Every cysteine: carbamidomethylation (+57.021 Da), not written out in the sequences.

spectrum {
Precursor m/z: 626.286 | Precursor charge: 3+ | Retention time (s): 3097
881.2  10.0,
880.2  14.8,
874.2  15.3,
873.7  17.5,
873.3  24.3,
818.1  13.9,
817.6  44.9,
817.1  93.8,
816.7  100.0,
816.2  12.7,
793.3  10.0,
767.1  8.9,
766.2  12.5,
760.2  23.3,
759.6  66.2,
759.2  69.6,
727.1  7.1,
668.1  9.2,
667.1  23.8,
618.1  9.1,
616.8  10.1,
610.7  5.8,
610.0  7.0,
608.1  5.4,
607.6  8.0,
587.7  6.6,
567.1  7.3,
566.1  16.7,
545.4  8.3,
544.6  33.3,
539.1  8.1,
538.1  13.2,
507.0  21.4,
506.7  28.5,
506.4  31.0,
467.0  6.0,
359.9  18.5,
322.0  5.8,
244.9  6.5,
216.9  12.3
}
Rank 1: MLDPM(+15.99)VVGEEHYDVAR
Est. probability: 0.90
Molecular formula: C80H125N21O27S2
Residues whose order the peaks leave open: P4-V6, G8-V14, A15-R16
Assignments: 506.7 -> y13+++; 538.1 -> y9++; 587.7 -> y10++; 759.2 -> y13++; 816.2 -> b14++; 817.1 -> y14++; 873.3 -> y15++

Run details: Sample organism: Rhizobium cf. leguminosarum. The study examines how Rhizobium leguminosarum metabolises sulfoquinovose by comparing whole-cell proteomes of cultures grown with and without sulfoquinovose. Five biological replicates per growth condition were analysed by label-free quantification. enzyme=trypsin. The instrument was LTQ Orbitrap Elite, and the fragmentation method was CID. Fragment tolerance: 0.5 m/z.